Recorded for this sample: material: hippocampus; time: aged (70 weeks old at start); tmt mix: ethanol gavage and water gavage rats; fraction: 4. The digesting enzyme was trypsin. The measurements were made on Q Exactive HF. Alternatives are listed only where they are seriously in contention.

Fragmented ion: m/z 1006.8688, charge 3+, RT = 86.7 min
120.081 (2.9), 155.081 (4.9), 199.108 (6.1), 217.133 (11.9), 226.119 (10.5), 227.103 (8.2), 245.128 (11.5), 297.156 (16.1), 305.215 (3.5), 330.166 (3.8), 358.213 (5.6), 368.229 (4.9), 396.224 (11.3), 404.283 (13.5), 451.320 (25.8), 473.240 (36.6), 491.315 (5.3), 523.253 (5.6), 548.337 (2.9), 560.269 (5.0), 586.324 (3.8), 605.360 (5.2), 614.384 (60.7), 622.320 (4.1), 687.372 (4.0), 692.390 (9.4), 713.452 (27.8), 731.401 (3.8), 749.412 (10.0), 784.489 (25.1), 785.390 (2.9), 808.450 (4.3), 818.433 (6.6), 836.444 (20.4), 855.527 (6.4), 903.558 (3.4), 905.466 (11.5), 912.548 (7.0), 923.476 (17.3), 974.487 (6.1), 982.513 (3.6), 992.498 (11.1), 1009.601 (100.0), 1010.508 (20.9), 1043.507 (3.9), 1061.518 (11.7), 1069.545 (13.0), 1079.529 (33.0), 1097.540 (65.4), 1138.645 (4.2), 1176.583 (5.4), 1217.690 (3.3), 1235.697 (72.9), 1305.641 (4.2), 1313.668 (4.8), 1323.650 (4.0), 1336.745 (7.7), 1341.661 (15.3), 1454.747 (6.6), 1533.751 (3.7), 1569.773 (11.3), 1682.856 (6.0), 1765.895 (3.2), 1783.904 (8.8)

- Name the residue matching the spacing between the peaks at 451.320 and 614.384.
  Observed difference: 163.064. Matching residue: tyrosine (Y). Residue mass: 163.063.

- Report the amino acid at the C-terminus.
  Residue: lysine (K).

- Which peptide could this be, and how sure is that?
  1. [+304.2071]-VSGGSGSSSSPFLDLTPEPGAAVYK[+304.2071], probability 0.99

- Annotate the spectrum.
  1009.601,y_7
1235.697,y_9
1097.540,b_10
614.384,y_2
473.240,int. PFLD
1079.529,b_10-18
713.452,y_3
451.320,y_1
784.489,y_4
1010.508,b_9
836.444,b_7
923.476,b_8
297.156,int. PGAA
1341.661,b_12
404.283,b_1
1069.545,a_10
217.133,int. PF-28
245.128,int. PF
905.466,b_8-18
1569.773,b_14
396.224,int. PGAAV
992.498,b_9-18
226.119,int. PGA
749.412,b_6
692.390,b_5
1783.904,b_16
227.103,int. PE
1336.745,y_10
912.548,y_6
818.433,b_7-18
1454.747,b_13
855.527,y_5
199.108,int. TP
1682.856,b_15
358.213,int. PFL
523.253,int. PEPGAA
1176.583,b_11-18
491.315,b_2
605.360,b_4
155.081,int. PG
1313.668,a_12
808.450,a_7
1138.645,y_8
1323.650,b_12-18
687.372,int. PFLDLT
731.401,b_6-18
330.166,int. DLT
586.324,int. PFLDL
982.513,a_9
305.215,intact tag
1217.690,y_9-18
1765.895,b_16-18
120.081,imm F
548.337,b_3

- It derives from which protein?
  PH and SEC7 domain-containing protein 1 (Psd, Q9ESQ7), residues 360 to 384; it is shared, with other genes numbering 1.